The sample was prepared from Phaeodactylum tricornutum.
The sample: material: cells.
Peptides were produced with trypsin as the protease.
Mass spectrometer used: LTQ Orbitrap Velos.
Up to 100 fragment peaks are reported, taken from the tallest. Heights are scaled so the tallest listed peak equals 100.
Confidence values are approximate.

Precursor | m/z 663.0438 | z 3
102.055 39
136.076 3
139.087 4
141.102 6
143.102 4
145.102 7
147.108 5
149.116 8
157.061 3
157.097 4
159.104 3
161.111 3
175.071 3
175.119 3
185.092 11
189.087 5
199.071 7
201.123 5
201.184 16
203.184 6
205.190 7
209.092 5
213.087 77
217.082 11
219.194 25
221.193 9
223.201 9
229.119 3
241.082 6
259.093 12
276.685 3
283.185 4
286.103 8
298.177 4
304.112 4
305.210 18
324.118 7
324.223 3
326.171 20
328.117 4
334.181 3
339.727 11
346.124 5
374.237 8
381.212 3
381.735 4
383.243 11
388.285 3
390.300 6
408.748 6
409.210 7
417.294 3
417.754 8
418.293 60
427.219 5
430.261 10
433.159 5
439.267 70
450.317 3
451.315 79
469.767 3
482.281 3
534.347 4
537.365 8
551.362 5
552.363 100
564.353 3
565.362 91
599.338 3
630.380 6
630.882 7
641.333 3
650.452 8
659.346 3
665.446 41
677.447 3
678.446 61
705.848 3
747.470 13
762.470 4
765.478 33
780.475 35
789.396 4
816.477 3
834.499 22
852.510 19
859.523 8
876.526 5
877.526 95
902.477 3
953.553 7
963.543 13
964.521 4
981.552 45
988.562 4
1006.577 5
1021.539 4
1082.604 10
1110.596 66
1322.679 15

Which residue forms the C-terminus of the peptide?
K (lysine).

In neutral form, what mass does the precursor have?
Take the m/z, subtract 1.00728, multiply what remains by 3, and you get 1986.110 Da.

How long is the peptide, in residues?
12 residues.

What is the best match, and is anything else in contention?
(+304.21)-LFISSEEPDLTK(+304.21)
Estimated confidence: 0.99
Lower-ranked matches: none

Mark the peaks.
m/z 451.32: y1
m/z 552.36: y2
m/z 276.69: y2^2+
m/z 665.45: y3
m/z 780.48: y4
m/z 877.53: y5
m/z 439.27: y5^2+
m/z 1006.58: y6
m/z 418.29: b1
m/z 565.36: b2
m/z 678.45: b3
m/z 765.48: b4
m/z 852.51: b5
m/z 981.55: b6
m/z 1110.60: b7
m/z 1322.68: b9
m/z 534.35: y2-H2O
m/z 324.22: y3-H2O^2+
m/z 762.47: y4-H2O
m/z 381.74: y4-H2O^2+
m/z 859.52: y5-H2O
m/z 430.26: y5-H2O^2+
m/z 988.56: y6-H2O
m/z 747.47: b4-H2O
m/z 834.50: b5-H2O
m/z 963.54: b6-H2O
m/z 390.30: a1
m/z 537.37: a2
m/z 650.45: a3
m/z 953.55: a6
m/z 1082.60: a7
m/z 157.06: internal SS-H2O
m/z 175.07: internal SS
m/z 185.09: internal PD-CO
m/z 189.09: internal SE-CO
m/z 199.07: internal SE-H2O
m/z 201.12: internal IS
m/z 213.09: internal PD
m/z 217.08: internal SE
m/z 229.12: internal DL
m/z 241.08: internal EE-H2O
m/z 259.09: internal EE
m/z 286.10: internal SSE-H2O
m/z 304.11: internal SSE
m/z 326.17: internal PDL
m/z 346.12: internal SEE
m/z 427.22: internal PDLT
m/z 102.06: imm E
m/z 305.21: whole tag

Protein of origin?
Photosynthesis system II assembly factor Ycf48/Hcf136-like domain-containing protein (PTTT1_LOCUS40653, A0A8J9SFF9), residues 310 to 321.

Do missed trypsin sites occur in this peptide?
None were missed.

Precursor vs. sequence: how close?
Calc. m/z 663.0451, error -2.0 ppm.

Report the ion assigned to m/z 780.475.
m/z 780.475 = y4; the last 4 residues (DLTK), charge 1+.